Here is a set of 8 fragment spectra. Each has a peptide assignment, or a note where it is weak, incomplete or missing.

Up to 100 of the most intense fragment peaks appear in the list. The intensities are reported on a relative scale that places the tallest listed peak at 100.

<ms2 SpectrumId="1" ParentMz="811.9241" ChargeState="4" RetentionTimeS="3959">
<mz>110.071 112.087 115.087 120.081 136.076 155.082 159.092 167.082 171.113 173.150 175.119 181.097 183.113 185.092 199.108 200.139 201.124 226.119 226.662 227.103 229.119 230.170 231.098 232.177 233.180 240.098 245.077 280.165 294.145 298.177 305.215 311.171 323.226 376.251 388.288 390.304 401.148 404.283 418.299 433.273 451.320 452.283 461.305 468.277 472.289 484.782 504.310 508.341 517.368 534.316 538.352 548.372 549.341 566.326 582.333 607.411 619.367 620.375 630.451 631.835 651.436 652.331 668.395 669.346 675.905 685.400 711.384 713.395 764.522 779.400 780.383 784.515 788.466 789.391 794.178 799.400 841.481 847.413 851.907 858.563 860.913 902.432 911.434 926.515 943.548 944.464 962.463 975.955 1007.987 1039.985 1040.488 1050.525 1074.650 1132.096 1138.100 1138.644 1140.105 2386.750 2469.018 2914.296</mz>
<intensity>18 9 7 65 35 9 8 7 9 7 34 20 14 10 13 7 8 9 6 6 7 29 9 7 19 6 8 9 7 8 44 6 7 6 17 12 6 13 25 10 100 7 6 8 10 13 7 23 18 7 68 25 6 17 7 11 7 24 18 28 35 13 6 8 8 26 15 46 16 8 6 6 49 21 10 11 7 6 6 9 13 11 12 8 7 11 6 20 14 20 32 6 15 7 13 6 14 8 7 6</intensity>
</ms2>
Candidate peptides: {"(+304.21)-VTYM(+15.99)EEERNFTTEQVTAMLLSK(+304.21)": "99%"}
Modifications: a TMTpro tag on the N-terminus, oxidation on M4 and a TMTpro tag on K22 | Precursor mass error: +0.6 ppm | Protein's organism: Homo sapiens
Peak labels: y1 = 451.320 | y2 = 538.352 | y3 = 651.436 | y4 = 764.522 | b1 = 404.283 | b3 = 668.395 | b5 = 944.464 | b11++ = 860.913 | b12++ = 911.434 | b13++ = 975.955 | b14++ = 1039.985 | b11-H2O++ = 851.907 | b12-H2O++ = 902.432 | imm. R-NH3 = 112.087 | imm. F = 120.081 | imm. Y = 136.076 | tag ion = 305.215 | b14++ iso1 = 1040.488

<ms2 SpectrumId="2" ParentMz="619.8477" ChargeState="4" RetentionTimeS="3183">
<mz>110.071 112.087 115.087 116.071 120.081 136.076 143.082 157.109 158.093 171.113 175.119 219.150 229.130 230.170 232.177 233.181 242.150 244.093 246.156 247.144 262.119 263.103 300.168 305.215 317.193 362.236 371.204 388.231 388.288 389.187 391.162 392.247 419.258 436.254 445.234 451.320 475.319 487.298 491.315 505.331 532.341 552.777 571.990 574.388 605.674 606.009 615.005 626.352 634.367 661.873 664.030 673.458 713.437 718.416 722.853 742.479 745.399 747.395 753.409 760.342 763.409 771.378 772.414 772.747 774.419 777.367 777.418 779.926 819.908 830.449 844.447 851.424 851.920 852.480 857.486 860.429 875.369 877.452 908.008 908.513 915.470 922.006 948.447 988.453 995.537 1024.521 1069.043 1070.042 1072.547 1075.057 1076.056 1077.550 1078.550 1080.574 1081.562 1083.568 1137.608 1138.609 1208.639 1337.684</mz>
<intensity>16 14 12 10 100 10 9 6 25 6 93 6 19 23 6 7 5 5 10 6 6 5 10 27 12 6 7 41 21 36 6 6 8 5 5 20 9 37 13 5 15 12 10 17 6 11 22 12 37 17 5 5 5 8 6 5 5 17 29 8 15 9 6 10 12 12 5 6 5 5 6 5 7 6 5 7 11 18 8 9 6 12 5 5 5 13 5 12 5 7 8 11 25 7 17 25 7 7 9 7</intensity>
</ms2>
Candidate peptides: {"(+304.21)-MK(+304.21)DREALFNEFVAAAR": "99%"}
Modifications: a TMTpro tag on the N-terminus and a TMTpro tag on K2 | Precursor mass error: +2.6 ppm | Protein's organism: Homo sapiens
Peak labels: y1 = 175.119 | y2 = 246.156 | y3 = 317.193 | y4 = 388.231 | y5 = 487.298 | y6 = 634.367 | y7 = 763.409 | y8 = 877.452 | y9 = 1024.521 | y10 = 1137.608 | y11 = 1208.639 | y12 = 1337.684 | y13++ = 747.395 | b1 = 436.254 | b9++ = 857.486 | b9+++ = 571.990 | b10++ = 922.006 | b10+++ = 615.005 | b11++ = 995.537 | b11+++ = 664.030 | y1-H2O = 157.109 | y1-NH3 = 158.093 | y2-NH3 = 229.130 | y3-NH3 = 300.168 | y4-NH3 = 371.204 | y7-H2O = 745.399 | y8-NH3 = 860.429 | b5-NH3++ = 626.352 | b6-NH3++ = 661.873 | b7-NH3++ = 718.416 | internal-AA-CO = 115.087 | internal-AA = 143.082 | internal-VA = 171.113 | internal-FV-CO = 219.150 | internal-VAA = 242.150 | internal-NE = 244.093 | internal-FV = 247.144 | internal-FN = 262.119 | internal-FNE = 391.162 | imm. R-NH3 = 112.087 | imm. F = 120.081 | tag ion = 305.215 | y10 iso1 = 1138.609

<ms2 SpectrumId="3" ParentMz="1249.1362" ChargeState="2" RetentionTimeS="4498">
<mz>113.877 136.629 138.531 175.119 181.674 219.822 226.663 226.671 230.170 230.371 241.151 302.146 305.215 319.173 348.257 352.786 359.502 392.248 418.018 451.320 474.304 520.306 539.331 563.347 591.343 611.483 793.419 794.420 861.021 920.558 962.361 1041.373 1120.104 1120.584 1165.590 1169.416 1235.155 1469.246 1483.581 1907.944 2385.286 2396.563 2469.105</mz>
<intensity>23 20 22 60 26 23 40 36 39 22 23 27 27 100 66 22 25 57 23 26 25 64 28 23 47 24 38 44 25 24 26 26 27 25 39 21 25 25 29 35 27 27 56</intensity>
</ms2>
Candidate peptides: {"(+304.21)-SQAPLESSLDSLGDVFLDSGR": "90%"}
Modifications: a TMTpro tag on the N-terminus | Precursor mass error: -3.6 ppm | Protein's organism: Homo sapiens
Peak labels: y1 = 175.119 | y3 = 319.173 | y7 = 793.419 | y11 = 1165.590 | b1 = 392.248 | b2 = 520.306 | b3 = 591.343 | y3-NH3 = 302.146 | a3 = 563.347 | tag ion = 305.215

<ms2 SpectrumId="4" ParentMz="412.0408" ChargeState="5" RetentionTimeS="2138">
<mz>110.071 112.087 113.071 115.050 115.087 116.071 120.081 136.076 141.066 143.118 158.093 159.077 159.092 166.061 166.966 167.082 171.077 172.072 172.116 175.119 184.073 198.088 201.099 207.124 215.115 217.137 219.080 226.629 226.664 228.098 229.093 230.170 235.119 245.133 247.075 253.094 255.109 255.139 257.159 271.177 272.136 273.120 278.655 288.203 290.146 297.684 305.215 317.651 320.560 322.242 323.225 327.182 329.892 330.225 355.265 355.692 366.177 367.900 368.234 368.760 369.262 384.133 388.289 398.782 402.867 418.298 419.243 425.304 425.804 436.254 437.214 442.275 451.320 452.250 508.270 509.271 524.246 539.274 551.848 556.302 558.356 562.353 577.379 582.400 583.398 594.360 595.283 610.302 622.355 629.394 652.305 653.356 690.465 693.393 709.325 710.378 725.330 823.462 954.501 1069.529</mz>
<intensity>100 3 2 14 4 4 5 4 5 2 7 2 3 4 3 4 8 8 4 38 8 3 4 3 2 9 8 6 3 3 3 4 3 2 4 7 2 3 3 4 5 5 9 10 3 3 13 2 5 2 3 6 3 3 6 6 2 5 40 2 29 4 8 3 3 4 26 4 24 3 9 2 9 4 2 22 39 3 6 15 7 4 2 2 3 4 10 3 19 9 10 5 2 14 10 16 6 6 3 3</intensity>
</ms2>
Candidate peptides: {"(+304.21)-K(+304.21)LHDMLGPHMLR": "99%"}
Modifications: a TMTpro tag on the N-terminus and a TMTpro tag on K1 | Precursor mass error: -2.7 ppm | Protein's organism: Homo sapiens
Peak labels: y1 = 175.119 | y2 = 288.203 | y3 = 419.243 | y4 = 556.302 | y4++ = 278.655 | y5 = 653.356 | y5++ = 327.182 | y6 = 710.378 | y6++ = 355.692 | y7 = 823.462 | y8 = 954.501 | y9 = 1069.529 | y10+++ = 402.867 | b1++ = 369.262 | b2++ = 425.804 | b3+++ = 329.892 | b4++ = 551.848 | b4+++ = 368.234 | y1-NH3 = 158.093 | y2-NH3 = 271.177 | y4-NH3 = 539.274 | y10-NH3++ = 595.283 | internal-PH-CO = 207.124 | internal-ML-CO = 217.137 | internal-DM-CO = 219.080 | internal-PH = 235.119 | internal-ML = 245.133 | internal-DM = 247.075 | internal-HD = 253.094 | internal-LHD = 366.177 | internal-HDM = 384.133 | imm. H = 110.071 | imm. R-NH3 = 112.087 | tag ion = 305.215

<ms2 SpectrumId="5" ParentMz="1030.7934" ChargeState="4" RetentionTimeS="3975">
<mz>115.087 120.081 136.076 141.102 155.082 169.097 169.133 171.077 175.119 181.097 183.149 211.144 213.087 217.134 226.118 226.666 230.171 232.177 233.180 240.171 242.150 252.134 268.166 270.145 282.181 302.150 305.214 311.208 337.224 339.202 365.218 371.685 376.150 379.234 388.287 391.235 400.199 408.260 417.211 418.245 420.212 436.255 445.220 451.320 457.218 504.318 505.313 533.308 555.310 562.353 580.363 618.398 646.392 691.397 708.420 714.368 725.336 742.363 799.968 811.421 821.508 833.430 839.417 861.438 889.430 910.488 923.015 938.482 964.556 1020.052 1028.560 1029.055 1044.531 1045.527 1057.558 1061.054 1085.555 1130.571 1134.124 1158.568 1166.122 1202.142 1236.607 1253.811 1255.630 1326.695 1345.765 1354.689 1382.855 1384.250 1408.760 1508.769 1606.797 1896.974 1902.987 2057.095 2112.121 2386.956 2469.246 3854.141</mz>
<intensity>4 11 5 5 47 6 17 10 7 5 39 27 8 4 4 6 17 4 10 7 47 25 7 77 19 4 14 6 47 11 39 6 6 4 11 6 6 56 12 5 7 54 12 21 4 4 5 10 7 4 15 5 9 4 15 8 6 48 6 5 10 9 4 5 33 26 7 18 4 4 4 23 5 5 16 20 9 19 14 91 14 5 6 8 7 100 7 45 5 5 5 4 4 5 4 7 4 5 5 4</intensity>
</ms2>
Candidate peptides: {"(+42.01)-AGVFPYRGPGNPVPGPLAPLPDYM(+15.99)SEEK(+304.21)LQEK(+304.21)": "99%"}
Modifications: acetylation on the N-terminus, oxidation on M24, a TMTpro tag on K28 and a TMTpro tag on K32 | Precursor mass error: -4.6 ppm | Protein's organism: Homo sapiens
Peak labels: y1 = 451.320 | y2 = 580.363 | y3 = 708.420 | y4 = 821.508 | y5 = 1253.811 | y6 = 1382.855 | y8++ = 799.968 | y12++ = 1061.054 | y14++ = 1166.122 | b2 = 171.077 | b3 = 270.145 | b4 = 417.211 | b7 = 833.430 | b10 = 1044.531 | b11 = 1158.568 | b12 = 1255.630 | b13 = 1354.689 | b15 = 1508.769 | y2-H2O = 562.353 | y3-NH3 = 691.397 | y5-H2O++ = 618.398 | y12-CH4SO = 2057.095 | y12-CH4SO++ = 1029.055 | y14-CH4SO++ = 1134.124 | y18-NH3++ = 1326.695 | b3-H2O = 252.134 | a3 = 242.150 | a11 = 1130.571 | internal-GPL = 268.166 | internal-PLA = 282.181 | internal-GPLA = 339.202 | internal-PGPL = 365.218 | internal-PDY = 376.150 | internal-PLAP = 379.234 | internal-PGPLA = 436.255 | internal-PGPLAP = 533.308 | imm. F = 120.081 | imm. Y = 136.076 | tag ion = 305.214 | b10 iso1 = 1045.527

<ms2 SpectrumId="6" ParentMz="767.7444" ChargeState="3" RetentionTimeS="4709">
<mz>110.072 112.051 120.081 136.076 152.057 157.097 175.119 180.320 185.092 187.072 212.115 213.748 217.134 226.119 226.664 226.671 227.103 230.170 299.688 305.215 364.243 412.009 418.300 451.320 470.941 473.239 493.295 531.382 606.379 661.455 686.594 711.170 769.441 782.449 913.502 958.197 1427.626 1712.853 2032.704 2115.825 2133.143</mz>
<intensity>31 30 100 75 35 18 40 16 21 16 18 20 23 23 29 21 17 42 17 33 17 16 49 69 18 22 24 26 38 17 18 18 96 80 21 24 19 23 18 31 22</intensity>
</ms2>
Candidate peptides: {"(+304.21)-TSIYPFLDFMPSPQVVR": "90%"}
Modifications: a TMTpro tag on the N-terminus | Precursor mass error: -3.7 ppm | Protein's organism: Homo sapiens
Peak labels: y1 = 175.119 | y5++ = 299.688 | y7 = 782.449 | y8 = 913.502 | b2 = 493.295 | b3 = 606.379 | b4 = 769.441 | internal-PFLD = 473.239 | imm. F = 120.081 | imm. Y = 136.076 | tag ion = 305.215

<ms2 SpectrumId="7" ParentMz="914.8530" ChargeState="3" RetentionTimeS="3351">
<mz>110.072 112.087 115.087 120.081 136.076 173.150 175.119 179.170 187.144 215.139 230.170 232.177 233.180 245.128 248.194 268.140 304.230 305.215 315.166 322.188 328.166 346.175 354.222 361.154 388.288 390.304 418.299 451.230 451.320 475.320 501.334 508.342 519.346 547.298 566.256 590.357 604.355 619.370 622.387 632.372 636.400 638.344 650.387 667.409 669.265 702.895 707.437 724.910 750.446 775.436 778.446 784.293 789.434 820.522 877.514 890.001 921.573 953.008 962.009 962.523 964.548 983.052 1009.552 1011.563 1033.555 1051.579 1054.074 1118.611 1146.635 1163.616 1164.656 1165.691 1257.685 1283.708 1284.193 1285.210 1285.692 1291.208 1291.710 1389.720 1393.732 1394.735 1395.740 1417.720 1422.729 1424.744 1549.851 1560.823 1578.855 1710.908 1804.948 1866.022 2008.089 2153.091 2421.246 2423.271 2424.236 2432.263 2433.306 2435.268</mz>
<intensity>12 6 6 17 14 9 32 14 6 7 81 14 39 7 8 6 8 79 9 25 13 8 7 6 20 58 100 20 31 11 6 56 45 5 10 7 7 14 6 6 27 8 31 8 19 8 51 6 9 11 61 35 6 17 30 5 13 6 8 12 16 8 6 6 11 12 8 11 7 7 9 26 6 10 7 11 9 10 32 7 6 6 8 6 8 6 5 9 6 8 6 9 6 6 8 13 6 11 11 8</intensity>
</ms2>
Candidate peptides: {"(+304.21)-LTMQVSSLQREPFTIAQGK(+304.21)": "99%"}
Modifications: a TMTpro tag on the N-terminus and a TMTpro tag on K19 | Precursor mass error: -0.9 ppm | Protein's organism: Homo sapiens
Peak labels: y1 = 451.320 | y2 = 508.342 | y3 = 636.400 | y4 = 707.437 | y4++ = 354.222 | y5 = 820.522 | y6 = 921.573 | y8 = 1165.691 | y13++ = 890.001 | y14 = 1866.022 | y15++ = 983.052 | b1 = 418.299 | b2 = 519.346 | b3 = 650.387 | b4 = 778.446 | b5 = 877.514 | b6 = 964.548 | b7 = 1051.579 | b8 = 1164.656 | b10++ = 724.910 | b11++ = 789.434 | b16++ = 1054.074 | y3-NH3 = 619.370 | b2-H2O = 501.334 | b3-H2O = 632.372 | b11-NH3 = 1560.823 | b13-NH3 = 1804.948 | b14-H2O++ = 953.008 | b15-H2O++ = 1009.552 | a1 = 390.304 | a3 = 622.387 | a4 = 750.446 | internal-TI-CO = 187.144 | internal-TI = 215.139 | internal-PF = 245.128 | internal-QVS = 315.166 | internal-PFT-H2O = 328.166 | internal-PFT = 346.175 | internal-TMQ = 361.154 | imm. R-NH3 = 112.087 | imm. F = 120.081 | tag ion = 305.215

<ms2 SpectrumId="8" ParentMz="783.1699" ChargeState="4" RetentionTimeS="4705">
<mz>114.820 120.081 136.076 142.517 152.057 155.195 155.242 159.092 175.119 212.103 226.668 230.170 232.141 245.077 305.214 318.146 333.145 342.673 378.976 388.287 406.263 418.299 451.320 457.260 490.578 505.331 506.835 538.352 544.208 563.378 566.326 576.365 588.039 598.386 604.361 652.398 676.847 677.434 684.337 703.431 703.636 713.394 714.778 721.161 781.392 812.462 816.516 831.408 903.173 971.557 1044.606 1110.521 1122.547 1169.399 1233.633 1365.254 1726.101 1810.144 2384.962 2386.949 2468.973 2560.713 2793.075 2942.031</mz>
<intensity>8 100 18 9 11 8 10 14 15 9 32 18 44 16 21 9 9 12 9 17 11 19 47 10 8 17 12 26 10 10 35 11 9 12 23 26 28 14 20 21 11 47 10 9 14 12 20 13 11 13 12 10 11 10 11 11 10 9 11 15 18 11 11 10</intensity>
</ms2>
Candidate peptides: {"(+304.21)-TMM(+15.99)FSEDEALCVVDLLK(+304.21)EK(+304.21)": "50%", "(+304.21)-TM(+15.99)MFSEDEALCVVDLLK(+304.21)EK(+304.21)": "40%"}
Protein's organism: Homo sapiens
Peak labels for the first candidate: y1 = 451.320 | y3++ = 506.835 | y4++ = 563.378 | y6++ = 677.434 | b1 = 406.263 | b3 = 684.337 | b4 = 831.408 | imm. F = 120.081 | tag ion = 305.214

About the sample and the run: This sample is of Homo sapiens origin. Sample conditions: strain: LNCaP; material: nuclear lysate. Digested with trypsin. The spectra come from Orbitrap Exploris 480, and fragmentation was by HCD.